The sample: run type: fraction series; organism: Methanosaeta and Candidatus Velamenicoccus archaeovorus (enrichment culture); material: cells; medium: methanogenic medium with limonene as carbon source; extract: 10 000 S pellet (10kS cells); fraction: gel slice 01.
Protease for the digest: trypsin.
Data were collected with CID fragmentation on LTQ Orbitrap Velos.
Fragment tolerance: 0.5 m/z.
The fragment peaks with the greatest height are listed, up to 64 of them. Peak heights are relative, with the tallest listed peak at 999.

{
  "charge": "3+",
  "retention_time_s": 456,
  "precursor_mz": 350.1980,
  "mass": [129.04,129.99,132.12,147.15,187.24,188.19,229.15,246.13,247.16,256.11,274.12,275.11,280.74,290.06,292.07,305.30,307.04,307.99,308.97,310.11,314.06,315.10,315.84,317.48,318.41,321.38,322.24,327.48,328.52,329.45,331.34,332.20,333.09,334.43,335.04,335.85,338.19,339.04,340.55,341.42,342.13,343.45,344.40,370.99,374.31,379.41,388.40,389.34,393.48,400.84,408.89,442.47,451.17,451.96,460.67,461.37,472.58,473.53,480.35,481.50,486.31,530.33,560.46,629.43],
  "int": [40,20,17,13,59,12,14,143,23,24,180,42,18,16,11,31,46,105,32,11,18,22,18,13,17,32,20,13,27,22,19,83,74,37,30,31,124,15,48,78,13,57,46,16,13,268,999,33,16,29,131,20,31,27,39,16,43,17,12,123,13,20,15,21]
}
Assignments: 388.40: y_7 2+; 481.50: y_8 2+ +W; 274.12: b_2 +SW; 338.19: b_6 2+; 256.11: b_2-H2O; 246.13: a_2; 379.41: y_7-H2O 2+ or b_7-NH3 2+
Proposed peptide: SWSKGEVKK (0.99)
Molecular formula: C47H77N13O14 | Precursor mass error: +0.8 ppm | Bond coverage: 3 of 8 | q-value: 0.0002 | Observed mass: 1047.572 Da